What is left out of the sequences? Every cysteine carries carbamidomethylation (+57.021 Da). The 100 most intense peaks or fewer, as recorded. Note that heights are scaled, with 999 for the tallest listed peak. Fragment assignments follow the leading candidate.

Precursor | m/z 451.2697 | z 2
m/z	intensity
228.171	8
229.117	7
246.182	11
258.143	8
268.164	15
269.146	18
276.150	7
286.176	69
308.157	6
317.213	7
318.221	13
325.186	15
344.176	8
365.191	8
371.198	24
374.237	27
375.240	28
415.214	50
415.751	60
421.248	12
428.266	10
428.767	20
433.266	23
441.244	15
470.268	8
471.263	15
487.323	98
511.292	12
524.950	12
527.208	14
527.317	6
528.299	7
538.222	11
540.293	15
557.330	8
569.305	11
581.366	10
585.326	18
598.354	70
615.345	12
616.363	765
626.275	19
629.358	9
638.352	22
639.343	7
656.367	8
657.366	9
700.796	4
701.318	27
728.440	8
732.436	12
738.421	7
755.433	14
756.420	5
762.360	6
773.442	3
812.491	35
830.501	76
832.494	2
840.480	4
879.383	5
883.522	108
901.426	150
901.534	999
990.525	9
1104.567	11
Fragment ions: y2 at 246.182 | y3 at 317.213 | y4 at 374.237 | y5 at 487.323 | y6 at 616.363 | y7 at 830.501 | y7++ at 415.751 | b2 at 286.176 | b3 at 415.214 | b4 at 528.299 | b5 at 585.326 | b6 at 656.367 | b7 at 755.433 | y2-H2O at 228.171 | y6-H2O at 598.354 | y7-H2O at 812.491 | b2-H2O at 268.164 | b2-NH3 at 269.146 | b6-H2O at 638.352 | b6-NH3 at 639.343 | a5 at 557.330 | p at 901.534
Top hit: AK(hib)EIGAVK
Confidence: very likely
Mods: hydroxyisobutyrylation on K2
Formula: C40H72N10O13
Calculated monoisotopic mass: 900.5280 Da
Explained intensity: 77%
Cleavages seen: 7 of 7
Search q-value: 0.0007
Source protein: Ras-related C3 botulinum toxin substrate 1 (Rac1, P63001)
Organism: Mus musculus
Measured neutral mass: 900.525 Da
Cleavage: one end was not made by the enzyme

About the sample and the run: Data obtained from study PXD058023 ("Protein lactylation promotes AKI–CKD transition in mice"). Sample from Mus musculus. Recorded for this sample: material: kidney. The protease used was trypsin. The instrument was timsTOF Pro. Where isotope peaks gave a fragment's charge, it was converted to its singly charged m/z.